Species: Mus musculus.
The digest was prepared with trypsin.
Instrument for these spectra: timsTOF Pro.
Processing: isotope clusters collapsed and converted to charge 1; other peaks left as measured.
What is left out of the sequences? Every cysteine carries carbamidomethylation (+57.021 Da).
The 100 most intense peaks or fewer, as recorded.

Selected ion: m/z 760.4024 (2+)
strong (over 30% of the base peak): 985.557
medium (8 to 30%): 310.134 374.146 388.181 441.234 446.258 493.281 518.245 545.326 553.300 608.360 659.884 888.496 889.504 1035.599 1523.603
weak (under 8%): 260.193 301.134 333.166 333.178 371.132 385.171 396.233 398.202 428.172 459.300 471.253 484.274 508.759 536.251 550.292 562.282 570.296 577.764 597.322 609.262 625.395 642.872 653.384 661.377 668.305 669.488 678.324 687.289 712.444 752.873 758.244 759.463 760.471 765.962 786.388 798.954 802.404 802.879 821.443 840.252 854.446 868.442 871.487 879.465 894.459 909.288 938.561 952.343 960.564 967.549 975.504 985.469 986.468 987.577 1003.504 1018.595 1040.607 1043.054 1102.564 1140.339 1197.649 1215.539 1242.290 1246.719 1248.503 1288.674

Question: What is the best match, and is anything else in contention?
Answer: [-17.0265]-QYLFPETLVIGEK, 0.99

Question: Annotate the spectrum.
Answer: y3 333.178, y4 446.258, y5 545.326, y8 888.496, y9 985.557, y9^2 493.281, b3 388.181, y8-NH3 871.487, y9-H2O 967.549, y9-H2O^2 484.274, internal-PETL 441.234, internal-PETLVI 653.384

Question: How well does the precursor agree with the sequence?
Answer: Calculated m/z: 760.4058; error: -4.4 ppm.

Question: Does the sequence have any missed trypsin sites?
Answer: No, none.

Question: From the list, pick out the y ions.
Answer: y3, y4, y5, y8 and y9.

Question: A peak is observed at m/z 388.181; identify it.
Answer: m/z 388.181 is b3: the first 3 residues (QYL), charge 1+.